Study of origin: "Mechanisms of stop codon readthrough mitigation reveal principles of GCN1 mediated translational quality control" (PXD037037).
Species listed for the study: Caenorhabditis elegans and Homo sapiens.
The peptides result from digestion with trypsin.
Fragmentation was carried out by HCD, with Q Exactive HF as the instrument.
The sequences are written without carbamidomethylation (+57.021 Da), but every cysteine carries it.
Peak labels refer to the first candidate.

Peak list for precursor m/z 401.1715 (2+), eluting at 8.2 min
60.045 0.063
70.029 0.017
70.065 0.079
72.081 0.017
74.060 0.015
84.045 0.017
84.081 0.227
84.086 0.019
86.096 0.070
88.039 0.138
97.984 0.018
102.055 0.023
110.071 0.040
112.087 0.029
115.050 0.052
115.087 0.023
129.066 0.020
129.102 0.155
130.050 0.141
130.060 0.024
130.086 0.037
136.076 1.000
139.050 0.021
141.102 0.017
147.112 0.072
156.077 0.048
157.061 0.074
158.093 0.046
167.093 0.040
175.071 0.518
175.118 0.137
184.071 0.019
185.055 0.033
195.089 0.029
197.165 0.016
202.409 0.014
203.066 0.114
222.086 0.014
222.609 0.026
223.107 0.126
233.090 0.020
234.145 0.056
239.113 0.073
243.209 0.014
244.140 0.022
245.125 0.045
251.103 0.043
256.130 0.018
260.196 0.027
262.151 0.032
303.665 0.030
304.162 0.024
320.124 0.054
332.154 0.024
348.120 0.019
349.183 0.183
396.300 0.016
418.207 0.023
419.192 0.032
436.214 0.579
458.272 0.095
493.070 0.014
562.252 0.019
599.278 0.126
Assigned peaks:
- immonium S, 60.045
- a1, 88.039
- immonium R-NH3, 112.087
- immonium Y, 136.076
- y1-NH3, 158.093
- a2, 175.071
- y1, 175.118
- b2-H2O, 185.055
- b2, 203.066
- internal SY-CO, 223.107
- internal SY-H2O, 233.090
- y2-H2O, 244.140
- y2-NH3, 245.125
- internal SY, 251.103
- y2, 262.151
- y3-NH3, 332.154
- b3-H2O, 348.120
- y3, 349.183
- y4-H2O, 418.207
- y4-NH3, 419.192
- y4, 436.214
- y5, 599.278
Peptide call: DSYSSSR
Estimated confidence: high, 99%
Mods: none
Elemental formula: C31H48N10O15
Precursor error: -2.0 ppm
Matched intensity: 65%
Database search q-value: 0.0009
Precursor neutral mass: 800.328 Da